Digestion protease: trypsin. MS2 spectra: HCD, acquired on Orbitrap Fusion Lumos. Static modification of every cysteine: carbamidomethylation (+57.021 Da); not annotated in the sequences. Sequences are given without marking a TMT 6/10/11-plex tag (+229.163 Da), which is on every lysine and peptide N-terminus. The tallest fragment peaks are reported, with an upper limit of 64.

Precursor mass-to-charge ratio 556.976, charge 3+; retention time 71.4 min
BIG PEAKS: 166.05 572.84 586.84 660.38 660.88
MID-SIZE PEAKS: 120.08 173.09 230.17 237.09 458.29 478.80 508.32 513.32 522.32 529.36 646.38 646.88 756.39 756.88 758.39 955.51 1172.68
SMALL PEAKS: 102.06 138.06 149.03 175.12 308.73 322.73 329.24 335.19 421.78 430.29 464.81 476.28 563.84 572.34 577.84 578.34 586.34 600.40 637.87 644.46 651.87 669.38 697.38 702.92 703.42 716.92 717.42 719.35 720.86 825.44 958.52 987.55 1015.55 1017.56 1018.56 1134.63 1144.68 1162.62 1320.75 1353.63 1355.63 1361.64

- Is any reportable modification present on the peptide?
  Yes. Mods: oxidation on M11.

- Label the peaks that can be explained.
  b7^2 586.84
b8^2 13C 660.88
y1 166.05
b8^2 660.38
y2 237.09
y2-CH4SO 173.09
b6^2 522.32
imm. F 120.08
b5^2 478.80
whole tag 230.17
b7 1172.68
b6-H2O^2 513.32
b7-H2O^2 13C 578.34
b9^2 13C 717.42
b2 644.46
b7-H2O^2 577.84
b2^2 322.73
b4^2 421.78
b9^2 716.92
a7 1144.68
b8-NH3^2 651.87
imm. E 102.06

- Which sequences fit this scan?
  GKPTNSEFIAM(ox) (confidence 99%)

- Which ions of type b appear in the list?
  b2, b4, b5, b6, b7, b8 and b9.

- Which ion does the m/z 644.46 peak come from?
  Peak at m/z 644.46, assigned b2: the first 2 residues (GK), charge 1+.

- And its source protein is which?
  Stage 0 sporulation protein A homolog (Dhaf_3481, B8FQ38), residues 251 to 261.

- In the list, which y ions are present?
  y1 and y2.